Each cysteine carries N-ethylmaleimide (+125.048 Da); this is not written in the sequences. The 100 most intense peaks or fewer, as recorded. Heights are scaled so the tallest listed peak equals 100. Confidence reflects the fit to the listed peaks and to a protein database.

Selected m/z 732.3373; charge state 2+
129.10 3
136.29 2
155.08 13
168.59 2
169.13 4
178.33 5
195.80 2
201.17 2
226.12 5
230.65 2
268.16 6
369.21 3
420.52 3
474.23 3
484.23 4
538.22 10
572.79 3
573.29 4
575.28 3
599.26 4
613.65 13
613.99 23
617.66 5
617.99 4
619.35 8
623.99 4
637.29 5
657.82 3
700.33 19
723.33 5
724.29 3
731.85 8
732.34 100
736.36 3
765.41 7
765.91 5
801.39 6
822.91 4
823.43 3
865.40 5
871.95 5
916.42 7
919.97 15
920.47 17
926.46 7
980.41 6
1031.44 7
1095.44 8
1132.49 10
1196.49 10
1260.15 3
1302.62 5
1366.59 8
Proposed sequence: PGLTDDEVVSEM[Oxidation]R 0.99
Molecular formula: C59H98N16O25S
Theoretical neutral mass: 1462.6610 Da
Explained intensity: 32%
Bonds covered: 9 of 12
Precursor neutral mass: 1462.660 Da
Order not fixed by the main ion series: S10-R13
Matched peaks: 538.22 y(4), 637.29 y(5) +V, 736.36 y(6) +V, 865.40 y(7) +E, 980.41 y(8) +D, 1095.44 y(9) +D, 1196.49 y(10) +T, 1366.59 y(12) +GL, 155.08 b(2) +PG, 268.16 b(3) +L, 369.21 b(4) +T, 484.23 b(5) +D, 599.26 b(6) +D, 573.29 y(5)-CH4SO, 801.39 y(7)-CH4SO, 916.42 y(8)-CH4SO, 1132.49 y(10)-CH4SO, 700.33 p-CH4SO 2+, 723.33 p-H2O 2+

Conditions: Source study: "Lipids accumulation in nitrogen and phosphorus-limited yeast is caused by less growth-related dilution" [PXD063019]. Organisms in this study: Yarrowia lipolytica and Rhodotorula toruloides. The protease here was trypsin. Fragmented using HCD.